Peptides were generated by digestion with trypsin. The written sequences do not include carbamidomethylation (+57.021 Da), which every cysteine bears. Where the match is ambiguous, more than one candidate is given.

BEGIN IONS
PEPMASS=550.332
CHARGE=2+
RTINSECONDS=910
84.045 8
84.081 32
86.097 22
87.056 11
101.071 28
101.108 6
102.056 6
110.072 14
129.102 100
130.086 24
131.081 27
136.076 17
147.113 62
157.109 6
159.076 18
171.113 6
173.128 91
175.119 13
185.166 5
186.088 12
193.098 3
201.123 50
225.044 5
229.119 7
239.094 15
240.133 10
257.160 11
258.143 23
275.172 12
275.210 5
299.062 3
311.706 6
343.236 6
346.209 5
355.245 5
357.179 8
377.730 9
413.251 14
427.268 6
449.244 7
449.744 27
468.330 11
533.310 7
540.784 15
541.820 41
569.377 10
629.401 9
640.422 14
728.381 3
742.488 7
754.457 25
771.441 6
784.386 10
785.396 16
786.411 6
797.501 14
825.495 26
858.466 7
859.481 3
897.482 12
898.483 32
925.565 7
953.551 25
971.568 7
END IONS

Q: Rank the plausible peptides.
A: RVVLTANAQK
Probability: 99%
Other candidates: none

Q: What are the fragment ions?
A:
129.10 → y1-H2O
147.11 → y1
541.82 → p-NH3++
84.08 → K-NH3 immonium
101.07 → Q immonium
825.50 → b8
953.55 → b9
754.46 → b7
130.09 → y1-NH3
258.14 → y2-NH3
86.10 → L/I immonium
797.50 → a8
413.25 → b8++
275.17 → y2
257.16 → y2-H2O
468.33 → b4
87.06 → N immonium
569.38 → b5
377.73 → b7++
84.05 → Q-NH3 immonium
311.71 → b6-H2O++
101.11 → K immonium
355.25 → b3
346.21 → y3

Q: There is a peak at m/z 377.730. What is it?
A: m/z 377.730 is due to b7++, that is, the first 7 residues (RVVLTAN), charge 2+.

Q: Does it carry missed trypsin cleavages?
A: Missed sites: 1, after R1.

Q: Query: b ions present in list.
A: b3, b4, b5, b7, b8 and b9.